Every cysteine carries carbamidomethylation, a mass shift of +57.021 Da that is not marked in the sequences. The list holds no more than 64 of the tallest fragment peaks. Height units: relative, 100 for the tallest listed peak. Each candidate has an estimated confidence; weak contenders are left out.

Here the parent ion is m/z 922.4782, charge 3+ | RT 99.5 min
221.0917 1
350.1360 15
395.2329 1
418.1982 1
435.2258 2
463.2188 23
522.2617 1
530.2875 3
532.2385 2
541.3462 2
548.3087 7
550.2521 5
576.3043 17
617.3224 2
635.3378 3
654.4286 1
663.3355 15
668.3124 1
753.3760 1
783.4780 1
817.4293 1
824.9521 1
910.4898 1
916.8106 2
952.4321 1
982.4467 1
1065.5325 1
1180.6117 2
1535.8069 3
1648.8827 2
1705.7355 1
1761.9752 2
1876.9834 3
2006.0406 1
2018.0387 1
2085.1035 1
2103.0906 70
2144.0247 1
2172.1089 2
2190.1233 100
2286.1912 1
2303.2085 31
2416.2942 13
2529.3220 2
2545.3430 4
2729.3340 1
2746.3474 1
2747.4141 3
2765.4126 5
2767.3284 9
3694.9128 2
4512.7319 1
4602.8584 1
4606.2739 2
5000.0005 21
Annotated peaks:
221.0917 b2
350.1360 b3
435.2258 a4
463.2188 b4
541.3462 y5
548.3087 a5
576.3043 b5
635.3378 a6
654.4286 y6
663.3355 b6
783.4780 y7
824.9521 y15^2
916.8106 precursor-NH3^3
1180.6117 y10
1535.8069 y14
1648.8827 y15
1761.9752 y16
1876.9834 y17
2006.0406 y18
2085.1035 y19-H2O
2103.0906 y19
2172.1089 y20-H2O
2190.1233 y20
2286.1912 y21-NH3
2303.2085 y21
2416.2942 y22
2545.3430 y23
2765.4126 precursor
Call: GYELISPEDLLNAAVHMEELGLPVR
ID confidence: 99%
Alternative assignments: -
Modifications: none | Elemental formula: C123H197N31O39S | Calculated mass: 2764.4106 Da | Error: +0.8 ppm | Share of listed intensity explained: 83% | Order taken from the database: G1-Y2, N12-V15, H16-E18, G21-R25

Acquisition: Source species: Adineta vaga. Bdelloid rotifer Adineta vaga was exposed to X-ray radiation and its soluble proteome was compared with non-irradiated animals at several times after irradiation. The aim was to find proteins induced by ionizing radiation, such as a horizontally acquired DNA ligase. Conditions of this sample: material: whole animal soluble protein extract. The digesting enzyme was trypsin. Recorded on timsTOF Pro.